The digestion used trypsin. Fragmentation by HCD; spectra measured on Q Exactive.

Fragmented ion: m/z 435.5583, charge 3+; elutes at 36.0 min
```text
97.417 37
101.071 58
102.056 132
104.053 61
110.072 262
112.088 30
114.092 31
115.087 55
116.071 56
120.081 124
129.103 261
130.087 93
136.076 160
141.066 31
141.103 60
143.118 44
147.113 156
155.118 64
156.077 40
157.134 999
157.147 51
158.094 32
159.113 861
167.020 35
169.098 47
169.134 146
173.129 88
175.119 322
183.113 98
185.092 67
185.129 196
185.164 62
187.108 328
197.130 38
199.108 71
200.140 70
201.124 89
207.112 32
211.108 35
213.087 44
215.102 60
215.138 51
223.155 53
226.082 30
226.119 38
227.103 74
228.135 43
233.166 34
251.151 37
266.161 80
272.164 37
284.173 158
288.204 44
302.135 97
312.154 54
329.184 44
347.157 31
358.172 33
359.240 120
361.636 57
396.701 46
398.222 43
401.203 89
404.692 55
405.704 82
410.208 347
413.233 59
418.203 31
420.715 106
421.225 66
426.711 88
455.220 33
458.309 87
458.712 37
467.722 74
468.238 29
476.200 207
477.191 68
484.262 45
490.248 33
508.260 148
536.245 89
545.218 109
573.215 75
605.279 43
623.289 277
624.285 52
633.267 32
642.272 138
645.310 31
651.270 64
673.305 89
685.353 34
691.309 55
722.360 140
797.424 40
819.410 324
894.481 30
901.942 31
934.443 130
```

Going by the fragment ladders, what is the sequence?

The precursor's neutral mass is 1303.653 Da, given m/z 435.5583 and charge 3+.

y ladder, starting at 19.018 for water plus a proton, read from the C-terminus:
y1 147.113: +128.095 = K
y2 284.173: +137.060 = H
y3 421.225: +137.052 = H
y4 508.260: +87.035 = S
y5 623.289: +115.029 = D
y6 722.360: +99.071 = V
y7 819.410: +97.050 = P
y8 934.443: +115.033 = D
What is left from the last y ion to MH+: 370.22 = an open gap

b series, read from the N-terminus, beginning at a proton (1.007):
b2 185.129: +184.122 = a gap consistent with A + L/I
b3 272.164: +87.035 = S

Between the cleavages of b 272.164 and y 934.443, by the precursor mass: 99.06 = V

These steps get as far as [gap 184.122]SVDPVDSHHK, leaving the gaps open.

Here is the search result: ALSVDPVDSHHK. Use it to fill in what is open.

- AL: calculated 184.121, observed 184.122
Calculated mass 1303.652 Da; observed 1303.653 Da.

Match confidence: high
Peak annotations:
* 147.113 = y1
* 284.173 = y2
* 421.225 = y3
* 508.260 = y4
* 623.289 = y5
* 722.360 = y6
* 819.410 = y7
* 410.208 = y7^2+
* 934.443 = y8
* 467.722 = y8^2+
* 185.129 = b2
* 272.164 = b3
* 129.103 = y1-H2O
* 130.087 = y1-NH3
* 266.161 = y2-H2O
* 490.248 = y4-H2O
* 605.279 = y5-H2O
* 401.203 = y7-H2O^2+
* 458.712 = y8-H2O^2+
* 157.134 = a2
* 302.135 = internal SVD
* 312.154 = internal VDP
* 536.245 = internal PVDSH
* 673.305 = internal PVDSHH
* 110.072 = H immonium